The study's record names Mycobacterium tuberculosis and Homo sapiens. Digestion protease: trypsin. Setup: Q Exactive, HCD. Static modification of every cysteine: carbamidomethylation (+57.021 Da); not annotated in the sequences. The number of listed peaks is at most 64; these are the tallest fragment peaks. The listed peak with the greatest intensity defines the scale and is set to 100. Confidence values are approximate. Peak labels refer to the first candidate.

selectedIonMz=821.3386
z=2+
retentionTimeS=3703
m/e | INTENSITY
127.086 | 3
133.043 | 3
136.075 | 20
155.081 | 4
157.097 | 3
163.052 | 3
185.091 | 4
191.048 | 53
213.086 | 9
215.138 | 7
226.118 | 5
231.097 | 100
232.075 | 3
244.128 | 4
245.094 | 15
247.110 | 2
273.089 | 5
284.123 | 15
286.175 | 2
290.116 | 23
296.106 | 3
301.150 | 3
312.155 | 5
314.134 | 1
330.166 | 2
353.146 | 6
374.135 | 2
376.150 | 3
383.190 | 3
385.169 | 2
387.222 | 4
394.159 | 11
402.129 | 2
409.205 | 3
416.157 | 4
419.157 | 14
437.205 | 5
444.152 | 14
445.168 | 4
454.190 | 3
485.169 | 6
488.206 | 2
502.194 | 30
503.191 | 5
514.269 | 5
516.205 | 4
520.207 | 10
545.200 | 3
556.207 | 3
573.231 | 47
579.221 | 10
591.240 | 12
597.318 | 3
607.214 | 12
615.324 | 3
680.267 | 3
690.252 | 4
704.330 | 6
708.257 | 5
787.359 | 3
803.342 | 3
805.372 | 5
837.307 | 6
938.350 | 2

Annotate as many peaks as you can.
231.097 → y2
394.159 → y3
837.307 → y7
938.350 → y8
191.048 → b1
290.116 → b2
419.157 → b3
520.207 → b4
591.240 → b5
704.330 → b6
805.372 → b7
213.086 → y2-18
376.150 → y3-18
607.214 → y5-18
226.118 → b2-64
502.194 → b4-18
573.231 → b5-18
787.359 → b7-18
163.052 → a1
215.138 → int. LT
232.075 → int. AC
284.123 → int. PDA
286.175 → int. TAL
312.155 → int. VET-18
314.134 → int. TPD
330.166 → int. VET
385.169 → int. TPDA
387.222 → int. TALT
444.152 → int. PDAC
133.043 → imm. C(cam)
136.075 → imm. Y

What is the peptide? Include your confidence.
- [Carbamyl]-M[Oxidation]VETALTPDACYPD | high, 90%

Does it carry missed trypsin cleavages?
Count: 0.

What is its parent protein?
Immunoglobulin J chain (JCHAIN, P01591, Homo sapiens), residues 146 to 159.

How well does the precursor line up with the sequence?
From the calculated m/z, 821.3422, an error of -4.4 ppm follows.